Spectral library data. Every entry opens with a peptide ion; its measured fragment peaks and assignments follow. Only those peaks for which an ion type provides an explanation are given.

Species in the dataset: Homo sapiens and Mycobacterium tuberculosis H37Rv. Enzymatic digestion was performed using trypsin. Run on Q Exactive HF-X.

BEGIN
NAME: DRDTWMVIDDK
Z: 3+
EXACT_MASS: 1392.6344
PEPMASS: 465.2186
104.05 [79] [imm. M],
129.10 [96] [y1-H2O],
130.09 [49] [y1-NH3],
147.11 [78] [y1],
159.09 [75] [imm. W],
262.14 [87] [y2],
377.17 [81] [y3],
488.21 [62] [b4],
490.25 [96] [y4],
589.32 [100] [y5],
674.29 [93] [b5],
777.33 [26] [a6],
805.33 [59] [b6]
END
Estimated confidence: very high, 99%